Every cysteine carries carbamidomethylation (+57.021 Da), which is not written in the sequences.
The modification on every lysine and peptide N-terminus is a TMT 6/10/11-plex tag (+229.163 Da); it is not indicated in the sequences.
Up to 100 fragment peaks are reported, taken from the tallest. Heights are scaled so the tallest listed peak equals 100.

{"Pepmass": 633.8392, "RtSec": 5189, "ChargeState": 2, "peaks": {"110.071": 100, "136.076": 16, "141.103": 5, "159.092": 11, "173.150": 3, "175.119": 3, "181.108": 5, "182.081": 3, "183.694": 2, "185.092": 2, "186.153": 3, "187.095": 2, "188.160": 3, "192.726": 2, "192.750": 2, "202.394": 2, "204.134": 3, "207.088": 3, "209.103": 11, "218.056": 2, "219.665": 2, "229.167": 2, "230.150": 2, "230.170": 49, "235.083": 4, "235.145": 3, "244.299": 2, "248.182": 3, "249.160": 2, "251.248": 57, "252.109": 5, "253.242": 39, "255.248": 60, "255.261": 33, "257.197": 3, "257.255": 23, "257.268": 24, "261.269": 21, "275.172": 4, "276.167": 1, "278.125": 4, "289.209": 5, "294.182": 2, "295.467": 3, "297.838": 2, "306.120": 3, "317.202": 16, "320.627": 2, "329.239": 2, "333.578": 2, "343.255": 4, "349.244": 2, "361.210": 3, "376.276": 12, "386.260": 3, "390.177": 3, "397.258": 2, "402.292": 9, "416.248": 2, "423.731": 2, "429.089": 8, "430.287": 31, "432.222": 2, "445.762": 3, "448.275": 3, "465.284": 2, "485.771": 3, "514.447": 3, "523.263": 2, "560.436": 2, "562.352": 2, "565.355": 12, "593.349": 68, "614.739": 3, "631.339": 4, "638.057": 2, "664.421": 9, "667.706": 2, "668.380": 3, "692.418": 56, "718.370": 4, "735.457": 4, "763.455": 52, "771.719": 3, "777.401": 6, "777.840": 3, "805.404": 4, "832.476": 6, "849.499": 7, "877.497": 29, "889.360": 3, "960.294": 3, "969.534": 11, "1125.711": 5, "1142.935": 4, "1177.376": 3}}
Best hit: SLYVANHAY
Confidence: good, 90%
PTMs: only the fixed ones
Error: +2.5 ppm
Intensity explained: 51%
Bonds covered: 7 of 8
Protein's organism: Cyprinodon variegatus
Neutral mass: 1265.664 Da
Assignments:
  110.071 immonium H
  136.076 immonium Y
  181.108 int HA-CO
  182.081 y(1)
  209.103 int HA
  230.170 tag ion
  252.109 int NH
  289.209 a(1)
  317.202 b(1)
  390.177 y(3)
  402.292 a(2)
  430.287 b(2)
  565.355 a(3)
  593.349 b(3)
  664.421 a(4)
  692.418 b(4)
  735.457 a(5)
  763.455 b(5)
  849.499 a(6)
  877.497 b(6)

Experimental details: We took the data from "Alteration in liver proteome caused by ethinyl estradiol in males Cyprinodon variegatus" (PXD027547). The specimen is from Cyprinodon variegatus. Sample details: run type: fraction series; material: liver; sex: male; TMT mix: 5 ethinyl estradiol 100 ng/L pools and 5 solvent control (DMSO) pools; time: 7 days exposure. Protein cleavage by trypsin. The mass spectrometer was LTQ Orbitrap Elite.